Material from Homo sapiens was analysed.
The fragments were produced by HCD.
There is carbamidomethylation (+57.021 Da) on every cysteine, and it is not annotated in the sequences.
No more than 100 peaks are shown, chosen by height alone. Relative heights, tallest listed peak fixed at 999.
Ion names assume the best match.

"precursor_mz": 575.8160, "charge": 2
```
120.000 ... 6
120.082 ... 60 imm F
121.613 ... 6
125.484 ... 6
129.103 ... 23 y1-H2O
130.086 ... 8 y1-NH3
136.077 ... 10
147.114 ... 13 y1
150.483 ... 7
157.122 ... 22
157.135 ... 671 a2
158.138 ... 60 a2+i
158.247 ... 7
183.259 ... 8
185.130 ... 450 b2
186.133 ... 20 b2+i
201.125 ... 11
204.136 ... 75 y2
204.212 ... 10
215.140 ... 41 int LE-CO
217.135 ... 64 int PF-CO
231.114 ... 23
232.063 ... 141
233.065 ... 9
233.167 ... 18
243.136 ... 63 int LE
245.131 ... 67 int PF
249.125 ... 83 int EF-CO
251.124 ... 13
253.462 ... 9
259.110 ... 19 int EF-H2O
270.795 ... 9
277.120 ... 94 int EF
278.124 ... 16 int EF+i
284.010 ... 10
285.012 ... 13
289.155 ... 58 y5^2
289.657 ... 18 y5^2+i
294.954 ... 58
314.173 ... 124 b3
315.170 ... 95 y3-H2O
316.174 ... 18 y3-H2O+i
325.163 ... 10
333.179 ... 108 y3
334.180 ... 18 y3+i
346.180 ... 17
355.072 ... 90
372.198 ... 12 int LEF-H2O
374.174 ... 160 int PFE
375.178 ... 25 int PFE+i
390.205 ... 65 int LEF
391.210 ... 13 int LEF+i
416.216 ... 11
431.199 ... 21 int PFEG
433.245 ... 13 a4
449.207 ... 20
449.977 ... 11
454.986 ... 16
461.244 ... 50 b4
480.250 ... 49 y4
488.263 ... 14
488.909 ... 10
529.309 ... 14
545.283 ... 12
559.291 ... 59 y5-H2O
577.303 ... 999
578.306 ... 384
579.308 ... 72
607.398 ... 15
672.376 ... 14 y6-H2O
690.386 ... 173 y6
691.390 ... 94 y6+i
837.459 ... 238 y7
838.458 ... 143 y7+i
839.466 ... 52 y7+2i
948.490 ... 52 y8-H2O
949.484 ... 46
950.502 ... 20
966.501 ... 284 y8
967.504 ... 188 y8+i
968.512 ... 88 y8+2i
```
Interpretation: ALEFLPFEGK
How sure: very high
Modifications: none | Calculated mass: 1149.6070 Da | Precursor mass error: +9.1 ppm | Matched intensity: 65% | Bonds covered: 8 of 9 | Taxon: Homo sapiens | Order taken from the database: A1-L2